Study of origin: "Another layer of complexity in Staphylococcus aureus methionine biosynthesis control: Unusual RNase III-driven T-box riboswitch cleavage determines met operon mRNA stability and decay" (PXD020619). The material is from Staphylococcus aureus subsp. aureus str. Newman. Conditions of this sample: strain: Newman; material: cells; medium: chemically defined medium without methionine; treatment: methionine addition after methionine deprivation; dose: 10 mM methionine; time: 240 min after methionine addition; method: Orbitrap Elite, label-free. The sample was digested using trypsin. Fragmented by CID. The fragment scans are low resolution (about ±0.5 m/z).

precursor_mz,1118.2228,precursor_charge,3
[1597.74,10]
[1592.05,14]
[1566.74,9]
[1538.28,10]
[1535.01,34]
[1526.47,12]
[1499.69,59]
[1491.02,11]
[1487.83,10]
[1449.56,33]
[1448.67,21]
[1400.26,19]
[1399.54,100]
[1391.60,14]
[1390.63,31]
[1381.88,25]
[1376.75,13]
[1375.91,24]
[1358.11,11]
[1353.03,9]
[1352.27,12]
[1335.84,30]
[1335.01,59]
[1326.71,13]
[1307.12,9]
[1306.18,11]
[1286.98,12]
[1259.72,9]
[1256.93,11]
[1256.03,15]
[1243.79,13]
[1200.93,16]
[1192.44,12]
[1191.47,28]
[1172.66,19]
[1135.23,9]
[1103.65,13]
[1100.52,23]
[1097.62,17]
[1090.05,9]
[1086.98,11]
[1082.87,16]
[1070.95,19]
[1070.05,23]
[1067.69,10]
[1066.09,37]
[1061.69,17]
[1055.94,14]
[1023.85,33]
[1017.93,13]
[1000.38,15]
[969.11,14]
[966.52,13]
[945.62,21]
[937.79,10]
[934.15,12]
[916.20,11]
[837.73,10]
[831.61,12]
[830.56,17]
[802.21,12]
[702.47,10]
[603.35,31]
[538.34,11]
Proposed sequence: (+57.02)-LNATVEGTELEHQSLADMIANLDKVPEAMR
Confidence: 60%
Lower-ranked matches: -
Neutral mass: 3351.647 Da
Peak assignments: 1399.54: y25++, 1335.01: y24++, 1499.69: y27++, 1535.01: y28++, 1023.85: y28+++, 603.35: y5, 1191.47: y21++, 1375.91: b25++, 1070.05: y19++, 1448.67: y26++, 945.62: y8, 1172.66: y10, 830.56: y7, 1256.03: y22++, 1592.05: y29++, 966.52: y26+++, 1243.79: y11, 802.21: y14++, 538.34: b5-H2O, 1306.18: y23++, 837.73: y15++ or y22+++, 1487.83: y13, 937.79: y17++, 1067.69: b10-H2O, 702.47: y6, 1566.74: b14